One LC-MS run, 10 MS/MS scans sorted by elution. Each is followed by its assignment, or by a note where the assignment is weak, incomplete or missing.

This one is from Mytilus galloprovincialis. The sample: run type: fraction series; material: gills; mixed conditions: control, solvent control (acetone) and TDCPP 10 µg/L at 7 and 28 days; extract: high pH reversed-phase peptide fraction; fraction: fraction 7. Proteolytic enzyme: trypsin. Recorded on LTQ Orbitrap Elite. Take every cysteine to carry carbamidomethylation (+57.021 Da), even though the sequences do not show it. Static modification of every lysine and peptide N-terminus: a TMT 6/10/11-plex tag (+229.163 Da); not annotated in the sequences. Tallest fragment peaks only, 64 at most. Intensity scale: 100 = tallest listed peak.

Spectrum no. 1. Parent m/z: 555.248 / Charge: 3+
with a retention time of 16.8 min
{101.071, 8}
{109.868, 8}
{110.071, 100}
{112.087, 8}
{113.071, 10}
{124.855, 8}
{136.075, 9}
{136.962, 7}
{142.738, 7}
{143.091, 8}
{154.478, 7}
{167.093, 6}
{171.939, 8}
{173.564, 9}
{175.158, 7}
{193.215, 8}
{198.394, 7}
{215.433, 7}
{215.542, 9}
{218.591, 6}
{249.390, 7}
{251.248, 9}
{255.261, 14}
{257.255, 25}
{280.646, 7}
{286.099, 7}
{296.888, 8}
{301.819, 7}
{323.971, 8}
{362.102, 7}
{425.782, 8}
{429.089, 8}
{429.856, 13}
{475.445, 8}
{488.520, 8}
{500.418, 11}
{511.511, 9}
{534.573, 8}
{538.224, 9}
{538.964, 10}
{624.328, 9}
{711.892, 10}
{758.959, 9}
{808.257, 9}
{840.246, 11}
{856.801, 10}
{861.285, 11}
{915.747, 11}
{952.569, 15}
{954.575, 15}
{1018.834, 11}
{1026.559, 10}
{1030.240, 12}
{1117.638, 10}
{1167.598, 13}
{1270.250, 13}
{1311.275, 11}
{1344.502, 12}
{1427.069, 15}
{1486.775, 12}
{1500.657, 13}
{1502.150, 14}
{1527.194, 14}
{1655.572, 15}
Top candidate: ACQCYEGAFETV
Confidence: 60%
Close rivals: none
Observed mass: 1662.722 Da
Peak labels:
101.071: imm. Q
136.075: imm. Y

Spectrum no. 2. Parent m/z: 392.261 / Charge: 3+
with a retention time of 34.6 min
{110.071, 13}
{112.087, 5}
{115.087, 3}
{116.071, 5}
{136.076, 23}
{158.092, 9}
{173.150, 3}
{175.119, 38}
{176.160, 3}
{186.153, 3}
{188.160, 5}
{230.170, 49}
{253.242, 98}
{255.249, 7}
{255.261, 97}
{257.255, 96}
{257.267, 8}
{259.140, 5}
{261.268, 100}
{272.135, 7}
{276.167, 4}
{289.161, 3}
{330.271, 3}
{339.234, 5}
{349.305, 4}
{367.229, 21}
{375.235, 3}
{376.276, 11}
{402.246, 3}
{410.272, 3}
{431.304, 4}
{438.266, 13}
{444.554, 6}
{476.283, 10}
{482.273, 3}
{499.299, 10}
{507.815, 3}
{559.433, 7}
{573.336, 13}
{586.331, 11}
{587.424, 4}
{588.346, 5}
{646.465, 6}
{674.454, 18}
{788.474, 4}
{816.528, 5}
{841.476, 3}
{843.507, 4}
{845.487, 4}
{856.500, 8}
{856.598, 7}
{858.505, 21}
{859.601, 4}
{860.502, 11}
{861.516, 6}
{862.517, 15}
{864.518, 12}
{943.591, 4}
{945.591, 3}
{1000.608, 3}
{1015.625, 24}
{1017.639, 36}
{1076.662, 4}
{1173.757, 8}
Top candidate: KSAAIAR
Confidence: 40%
Close rivals: none
Observed mass: 1173.761 Da
Peak labels:
175.119: y1+
588.346: y6+
587.424: b1+
674.454: b2+
816.528: b4+
158.092: y1-NH3+
559.433: a1+
646.465: a2+
112.087: imm. R-NH3
230.170: intact tag

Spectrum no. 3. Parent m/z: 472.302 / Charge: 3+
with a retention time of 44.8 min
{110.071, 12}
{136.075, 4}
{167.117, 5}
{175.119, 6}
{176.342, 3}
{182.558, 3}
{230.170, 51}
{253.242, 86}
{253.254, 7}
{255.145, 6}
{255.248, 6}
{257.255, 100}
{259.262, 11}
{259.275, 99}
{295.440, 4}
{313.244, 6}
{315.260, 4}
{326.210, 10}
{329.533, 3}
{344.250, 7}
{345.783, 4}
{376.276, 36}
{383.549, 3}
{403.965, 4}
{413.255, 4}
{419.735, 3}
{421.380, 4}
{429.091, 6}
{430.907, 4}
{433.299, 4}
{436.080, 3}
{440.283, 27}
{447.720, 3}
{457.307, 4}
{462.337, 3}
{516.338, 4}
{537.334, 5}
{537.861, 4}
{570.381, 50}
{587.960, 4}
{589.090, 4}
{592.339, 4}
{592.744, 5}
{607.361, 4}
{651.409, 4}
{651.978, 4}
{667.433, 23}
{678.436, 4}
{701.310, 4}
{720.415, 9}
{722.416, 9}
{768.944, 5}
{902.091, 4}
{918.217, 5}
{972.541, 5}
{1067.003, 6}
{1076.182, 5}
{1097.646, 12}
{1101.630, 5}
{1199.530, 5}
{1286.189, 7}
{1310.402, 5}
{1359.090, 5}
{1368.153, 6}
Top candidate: RAPPPPPPK
Confidence: 75%
Close rivals: none
Observed mass: 1413.884 Da
Peak labels:
376.276: y1+
570.381: y3+
667.433: y4+
457.307: b2+
651.409: b4+
326.210: b4++
440.283: b2-NH3+
537.334: b3-NH3+
230.170: intact tag

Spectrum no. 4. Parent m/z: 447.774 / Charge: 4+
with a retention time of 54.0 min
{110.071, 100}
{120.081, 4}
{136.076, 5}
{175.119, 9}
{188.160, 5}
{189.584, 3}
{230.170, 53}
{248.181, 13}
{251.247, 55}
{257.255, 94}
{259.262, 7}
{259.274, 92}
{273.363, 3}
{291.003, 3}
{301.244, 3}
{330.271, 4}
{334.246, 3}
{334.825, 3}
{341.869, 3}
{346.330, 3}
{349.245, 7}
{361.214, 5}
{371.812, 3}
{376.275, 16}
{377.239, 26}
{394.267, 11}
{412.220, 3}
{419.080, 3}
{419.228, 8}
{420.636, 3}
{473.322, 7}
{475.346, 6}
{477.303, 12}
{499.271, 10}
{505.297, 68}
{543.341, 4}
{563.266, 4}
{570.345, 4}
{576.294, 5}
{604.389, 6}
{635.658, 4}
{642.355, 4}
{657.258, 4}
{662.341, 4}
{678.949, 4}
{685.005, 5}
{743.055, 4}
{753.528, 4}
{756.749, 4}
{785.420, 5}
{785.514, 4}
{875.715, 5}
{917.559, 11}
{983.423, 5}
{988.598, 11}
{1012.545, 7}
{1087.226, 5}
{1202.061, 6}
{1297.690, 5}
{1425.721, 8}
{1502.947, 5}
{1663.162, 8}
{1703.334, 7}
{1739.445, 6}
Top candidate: FQHANKEVK
Confidence: 85%
Close rivals: none
Calculated monoisotopic mass: 1787.0662 Da | Observed mass: 1787.067 Da
Peak labels:
376.275: y1+
475.346: y2+
604.389: y3+
377.239: b1+
505.297: b2+
642.355: b3+
349.245: a1+
477.303: a2+
543.341: internal ANK
110.071: imm. H
120.081: imm. F
230.170: intact tag

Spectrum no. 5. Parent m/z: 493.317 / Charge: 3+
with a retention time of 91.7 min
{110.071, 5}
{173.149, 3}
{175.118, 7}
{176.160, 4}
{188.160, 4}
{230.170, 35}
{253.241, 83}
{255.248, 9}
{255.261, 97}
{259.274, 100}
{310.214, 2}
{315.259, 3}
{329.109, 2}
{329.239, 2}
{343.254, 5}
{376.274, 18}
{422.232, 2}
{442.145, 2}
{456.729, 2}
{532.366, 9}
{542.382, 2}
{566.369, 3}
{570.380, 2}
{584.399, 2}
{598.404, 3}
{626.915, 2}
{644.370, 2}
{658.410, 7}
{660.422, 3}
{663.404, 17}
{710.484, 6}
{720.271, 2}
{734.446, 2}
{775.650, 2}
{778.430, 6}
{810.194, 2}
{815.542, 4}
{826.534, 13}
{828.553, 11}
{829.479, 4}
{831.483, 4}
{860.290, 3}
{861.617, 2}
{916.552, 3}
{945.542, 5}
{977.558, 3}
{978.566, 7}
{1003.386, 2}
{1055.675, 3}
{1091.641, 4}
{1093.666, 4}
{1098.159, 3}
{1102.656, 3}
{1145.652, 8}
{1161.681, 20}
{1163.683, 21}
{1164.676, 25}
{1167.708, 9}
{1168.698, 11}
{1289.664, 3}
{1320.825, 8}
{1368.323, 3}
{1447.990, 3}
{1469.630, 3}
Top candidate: LKDMGVK
Confidence: 80%
Close rivals: none
Observed mass: 1476.929 Da
Peak labels:
376.274: y1+
532.366: y3+
663.404: y4+
778.430: y5+
343.254: b1+
815.542: b3+
1102.656: b6+
315.259: a1+
230.170: intact tag

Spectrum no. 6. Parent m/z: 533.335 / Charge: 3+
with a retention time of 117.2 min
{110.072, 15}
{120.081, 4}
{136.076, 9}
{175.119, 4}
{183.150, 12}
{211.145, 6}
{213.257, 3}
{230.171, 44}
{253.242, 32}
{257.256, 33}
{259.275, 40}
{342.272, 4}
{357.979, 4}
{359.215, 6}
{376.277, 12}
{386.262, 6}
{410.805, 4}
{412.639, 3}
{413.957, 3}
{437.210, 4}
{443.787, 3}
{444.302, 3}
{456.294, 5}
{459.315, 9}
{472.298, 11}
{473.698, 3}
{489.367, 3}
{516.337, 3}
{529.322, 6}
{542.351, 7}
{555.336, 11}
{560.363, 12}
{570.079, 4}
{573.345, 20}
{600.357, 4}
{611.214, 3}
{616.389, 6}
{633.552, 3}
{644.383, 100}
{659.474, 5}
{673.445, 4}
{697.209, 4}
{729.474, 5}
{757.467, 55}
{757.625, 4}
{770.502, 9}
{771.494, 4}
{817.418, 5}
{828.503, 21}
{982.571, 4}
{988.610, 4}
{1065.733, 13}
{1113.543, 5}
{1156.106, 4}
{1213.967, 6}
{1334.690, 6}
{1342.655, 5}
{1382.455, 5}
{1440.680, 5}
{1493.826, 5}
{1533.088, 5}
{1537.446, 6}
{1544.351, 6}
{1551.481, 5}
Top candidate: not identified
Observed mass: 1596.983 Da

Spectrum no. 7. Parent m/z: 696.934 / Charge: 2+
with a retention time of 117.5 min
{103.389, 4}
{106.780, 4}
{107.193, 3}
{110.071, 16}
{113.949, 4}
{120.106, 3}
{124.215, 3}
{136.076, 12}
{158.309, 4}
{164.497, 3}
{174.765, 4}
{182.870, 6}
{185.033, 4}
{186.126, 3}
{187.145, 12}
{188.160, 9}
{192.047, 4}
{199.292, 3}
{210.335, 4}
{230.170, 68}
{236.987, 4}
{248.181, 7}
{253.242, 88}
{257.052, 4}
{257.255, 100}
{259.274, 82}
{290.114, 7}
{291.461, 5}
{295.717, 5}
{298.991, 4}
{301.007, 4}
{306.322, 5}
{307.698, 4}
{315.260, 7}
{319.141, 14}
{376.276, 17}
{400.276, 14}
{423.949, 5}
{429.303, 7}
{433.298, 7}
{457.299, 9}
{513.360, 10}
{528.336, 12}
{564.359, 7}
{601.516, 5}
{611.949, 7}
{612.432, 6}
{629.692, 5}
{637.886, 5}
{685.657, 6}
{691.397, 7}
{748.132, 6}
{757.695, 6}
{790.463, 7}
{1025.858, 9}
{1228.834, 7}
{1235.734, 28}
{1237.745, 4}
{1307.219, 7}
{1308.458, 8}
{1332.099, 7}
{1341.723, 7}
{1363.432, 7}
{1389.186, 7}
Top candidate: NLAYVAVGK
Confidence: 75%
Close rivals: none
Observed mass: 1391.853 Da
Peak labels:
376.276: y1+
433.298: y2+
457.299: b2+
528.336: b3+
691.397: b4+
790.463: b5+
429.303: a2+
136.076: imm. Y
230.170: intact tag

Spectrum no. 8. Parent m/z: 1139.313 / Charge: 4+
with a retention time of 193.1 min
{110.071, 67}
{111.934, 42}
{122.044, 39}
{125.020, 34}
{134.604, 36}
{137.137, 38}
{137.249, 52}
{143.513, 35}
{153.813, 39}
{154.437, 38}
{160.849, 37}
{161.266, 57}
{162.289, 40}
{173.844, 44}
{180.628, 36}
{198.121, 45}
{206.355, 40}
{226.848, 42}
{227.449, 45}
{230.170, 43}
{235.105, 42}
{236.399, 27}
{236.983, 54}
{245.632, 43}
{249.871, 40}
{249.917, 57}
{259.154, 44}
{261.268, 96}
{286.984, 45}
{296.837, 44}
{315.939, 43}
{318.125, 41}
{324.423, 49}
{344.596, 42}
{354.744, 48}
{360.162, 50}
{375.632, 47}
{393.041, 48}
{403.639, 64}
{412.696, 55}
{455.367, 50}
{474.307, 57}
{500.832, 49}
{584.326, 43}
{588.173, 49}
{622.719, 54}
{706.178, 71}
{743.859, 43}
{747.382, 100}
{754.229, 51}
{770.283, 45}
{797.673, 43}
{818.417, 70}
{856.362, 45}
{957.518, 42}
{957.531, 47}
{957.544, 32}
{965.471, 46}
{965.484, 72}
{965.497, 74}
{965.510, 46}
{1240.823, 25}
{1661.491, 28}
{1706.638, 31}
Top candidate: unknown
Observed mass: 4553.223 Da

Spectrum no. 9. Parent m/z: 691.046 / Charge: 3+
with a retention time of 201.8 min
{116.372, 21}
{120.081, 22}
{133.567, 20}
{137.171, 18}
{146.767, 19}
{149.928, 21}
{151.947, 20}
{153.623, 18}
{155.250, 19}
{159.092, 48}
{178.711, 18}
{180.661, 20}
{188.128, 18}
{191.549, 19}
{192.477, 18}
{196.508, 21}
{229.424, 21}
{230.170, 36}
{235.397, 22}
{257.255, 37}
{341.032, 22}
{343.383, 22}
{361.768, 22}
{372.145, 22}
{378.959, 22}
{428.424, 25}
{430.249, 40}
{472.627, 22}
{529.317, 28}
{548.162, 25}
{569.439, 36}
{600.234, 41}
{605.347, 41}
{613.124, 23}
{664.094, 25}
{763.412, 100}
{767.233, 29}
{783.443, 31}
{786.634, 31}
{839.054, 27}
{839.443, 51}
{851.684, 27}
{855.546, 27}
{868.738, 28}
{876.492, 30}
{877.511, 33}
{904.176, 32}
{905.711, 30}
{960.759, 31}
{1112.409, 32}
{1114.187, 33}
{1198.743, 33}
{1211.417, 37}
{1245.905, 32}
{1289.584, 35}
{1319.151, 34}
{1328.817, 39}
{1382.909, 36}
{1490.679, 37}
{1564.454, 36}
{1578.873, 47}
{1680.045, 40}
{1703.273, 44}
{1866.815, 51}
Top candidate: EAVYAIWGLSFDNK
Confidence: 65%
Close rivals: none
Observed mass: 2070.116 Da
Peak labels:
605.347: y3+
839.443: y5+
430.249: b2+
529.317: b3+
763.412: b5+
876.492: b6+
120.081: imm. F
159.092: imm. W
230.170: intact tag

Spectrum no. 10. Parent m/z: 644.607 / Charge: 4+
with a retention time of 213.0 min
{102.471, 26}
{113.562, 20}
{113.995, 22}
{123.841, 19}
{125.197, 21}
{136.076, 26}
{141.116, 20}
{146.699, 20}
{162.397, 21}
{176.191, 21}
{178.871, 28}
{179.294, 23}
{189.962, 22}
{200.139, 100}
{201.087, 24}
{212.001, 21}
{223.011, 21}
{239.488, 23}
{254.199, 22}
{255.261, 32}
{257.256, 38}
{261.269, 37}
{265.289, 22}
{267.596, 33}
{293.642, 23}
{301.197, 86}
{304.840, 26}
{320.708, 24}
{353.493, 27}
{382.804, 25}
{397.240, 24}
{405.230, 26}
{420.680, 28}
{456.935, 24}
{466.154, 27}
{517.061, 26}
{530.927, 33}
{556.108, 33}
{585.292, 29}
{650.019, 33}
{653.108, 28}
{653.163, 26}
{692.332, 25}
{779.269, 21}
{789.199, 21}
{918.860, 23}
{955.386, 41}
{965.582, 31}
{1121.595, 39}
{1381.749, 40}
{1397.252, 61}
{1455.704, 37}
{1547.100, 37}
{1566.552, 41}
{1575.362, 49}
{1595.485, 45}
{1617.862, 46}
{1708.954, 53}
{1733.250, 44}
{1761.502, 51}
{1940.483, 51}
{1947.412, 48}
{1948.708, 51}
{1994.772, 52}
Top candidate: no confident match
Observed mass: 2574.399 Da